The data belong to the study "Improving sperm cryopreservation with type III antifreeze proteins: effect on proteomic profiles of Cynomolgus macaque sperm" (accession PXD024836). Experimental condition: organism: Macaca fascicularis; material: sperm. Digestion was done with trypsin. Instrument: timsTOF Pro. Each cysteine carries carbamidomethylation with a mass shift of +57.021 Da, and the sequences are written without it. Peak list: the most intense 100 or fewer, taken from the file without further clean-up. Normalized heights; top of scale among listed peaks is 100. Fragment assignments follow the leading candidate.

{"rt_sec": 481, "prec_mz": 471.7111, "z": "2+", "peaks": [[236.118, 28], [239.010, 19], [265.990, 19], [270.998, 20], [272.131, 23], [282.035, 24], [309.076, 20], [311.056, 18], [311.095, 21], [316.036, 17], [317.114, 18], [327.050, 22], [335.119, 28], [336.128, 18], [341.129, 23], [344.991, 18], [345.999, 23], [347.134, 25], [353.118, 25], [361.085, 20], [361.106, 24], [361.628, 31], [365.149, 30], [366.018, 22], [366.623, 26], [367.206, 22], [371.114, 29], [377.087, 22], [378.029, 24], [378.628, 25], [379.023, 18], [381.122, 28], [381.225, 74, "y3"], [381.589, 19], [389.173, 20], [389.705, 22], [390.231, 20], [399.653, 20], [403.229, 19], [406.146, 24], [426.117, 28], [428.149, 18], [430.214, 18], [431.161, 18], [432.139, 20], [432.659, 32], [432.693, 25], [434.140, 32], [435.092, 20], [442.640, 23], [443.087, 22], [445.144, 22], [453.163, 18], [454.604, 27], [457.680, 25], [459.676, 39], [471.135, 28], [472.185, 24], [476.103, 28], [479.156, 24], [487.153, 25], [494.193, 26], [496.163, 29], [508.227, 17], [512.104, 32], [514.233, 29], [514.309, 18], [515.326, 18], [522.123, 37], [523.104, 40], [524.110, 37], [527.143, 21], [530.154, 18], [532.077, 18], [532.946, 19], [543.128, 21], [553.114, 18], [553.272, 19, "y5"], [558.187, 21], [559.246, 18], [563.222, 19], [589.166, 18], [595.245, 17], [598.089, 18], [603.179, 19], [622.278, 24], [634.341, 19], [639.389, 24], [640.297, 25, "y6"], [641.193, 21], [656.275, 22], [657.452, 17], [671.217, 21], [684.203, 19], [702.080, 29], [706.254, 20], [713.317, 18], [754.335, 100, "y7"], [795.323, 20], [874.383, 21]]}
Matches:
* TSNSGDPHK (prob. 0.65)